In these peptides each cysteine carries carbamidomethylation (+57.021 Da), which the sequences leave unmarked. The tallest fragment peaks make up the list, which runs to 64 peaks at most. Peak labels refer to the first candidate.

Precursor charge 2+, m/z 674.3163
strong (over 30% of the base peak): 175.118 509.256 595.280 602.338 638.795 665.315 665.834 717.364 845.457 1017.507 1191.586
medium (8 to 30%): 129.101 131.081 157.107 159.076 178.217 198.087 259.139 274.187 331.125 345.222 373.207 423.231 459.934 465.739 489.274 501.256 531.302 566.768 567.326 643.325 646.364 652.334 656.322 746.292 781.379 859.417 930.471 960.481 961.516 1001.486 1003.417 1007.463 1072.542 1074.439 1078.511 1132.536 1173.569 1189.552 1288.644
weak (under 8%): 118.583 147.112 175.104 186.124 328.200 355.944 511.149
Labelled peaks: y1 = 175.118 | y2 = 274.187 | y3 = 345.222 | y4 = 531.302 | y5 = 602.338 | y6 = 717.364 | y7 = 845.457 | y7²⁺ = 423.231 | y8 = 960.481 | y9 = 1017.507 | y9²⁺ = 509.256 | y10 = 1132.536 | y10²⁺ = 566.768 | y11 = 1189.552 | y11²⁺ = 595.280 | y12²⁺ = 638.795 | b2 = 159.076 | b4 = 331.125 | b8 = 746.292 | b10 = 1003.417 | b11 = 1074.439 | y1-H2O = 157.107 | y3-NH3 = 328.200 | b3-H2O = 198.087 | a2 = 131.081 | parent-H2O²⁺ = 665.315
Proposed sequence: ASGDGDKDAWAVR
Match probability: 99%
Formula: C56H86N18O21 | Precursor error: -2.6 ppm | Share of listed intensity explained: 57% | Backbone bonds with an ion: 12 of 12 | Protein: Aspartate aminotransferase, mitochondrial (GOT2, P00505) | Taxon: Homo sapiens | Neutral mass: 1346.618 Da

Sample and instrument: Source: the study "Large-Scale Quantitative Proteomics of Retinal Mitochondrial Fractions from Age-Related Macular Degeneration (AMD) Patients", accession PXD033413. The material is from Homo sapiens. Sample details: material: retinal pigment epithelium, organelle-enriched fraction; clinical group: early AMD (Minnesota Grading System stage 2). The digesting enzyme was trypsin. The experiment used Orbitrap Fusion Lumos as its mass spectrometer.